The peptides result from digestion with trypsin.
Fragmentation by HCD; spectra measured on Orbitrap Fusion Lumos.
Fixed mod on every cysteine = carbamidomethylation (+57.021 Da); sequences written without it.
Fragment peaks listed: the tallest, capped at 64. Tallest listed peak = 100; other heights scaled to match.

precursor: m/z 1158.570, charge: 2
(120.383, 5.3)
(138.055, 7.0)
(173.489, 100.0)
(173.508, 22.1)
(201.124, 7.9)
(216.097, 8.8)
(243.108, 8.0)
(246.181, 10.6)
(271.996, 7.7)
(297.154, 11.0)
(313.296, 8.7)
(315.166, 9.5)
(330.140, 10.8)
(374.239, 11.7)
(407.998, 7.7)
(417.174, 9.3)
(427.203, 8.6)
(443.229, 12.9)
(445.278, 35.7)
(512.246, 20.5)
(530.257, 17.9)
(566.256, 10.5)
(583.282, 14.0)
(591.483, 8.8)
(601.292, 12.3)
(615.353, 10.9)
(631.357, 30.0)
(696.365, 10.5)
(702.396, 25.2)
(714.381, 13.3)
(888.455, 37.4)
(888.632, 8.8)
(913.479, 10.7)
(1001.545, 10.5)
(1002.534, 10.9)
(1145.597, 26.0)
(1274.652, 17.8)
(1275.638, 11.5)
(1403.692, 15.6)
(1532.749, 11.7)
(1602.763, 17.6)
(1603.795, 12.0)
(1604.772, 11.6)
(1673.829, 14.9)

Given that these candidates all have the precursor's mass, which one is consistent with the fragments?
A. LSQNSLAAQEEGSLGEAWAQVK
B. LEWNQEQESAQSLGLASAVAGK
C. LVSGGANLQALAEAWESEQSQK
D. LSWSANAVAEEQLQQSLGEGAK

A, which is LSQNSLAAQEEGSLGEAWAQVK.

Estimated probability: 85%
Peak identities:
201.124 b2
216.097 int(SQ)
243.108 int(QN)
246.181 y2
297.154 int(NSL-H2O)
315.166 int(NSL)
330.140 int(SQN)
374.239 y3
417.174 int(SQNS)
443.229 b4
445.278 y4
512.246 b5-H2O
530.257 b5
631.357 y5
696.365 b7-H2O
702.396 y6
714.381 b7
888.455 y8
913.479 b9
1001.545 y9
1145.597 y11
1274.652 y12
1403.692 y13
1602.763 y15
1673.829 y16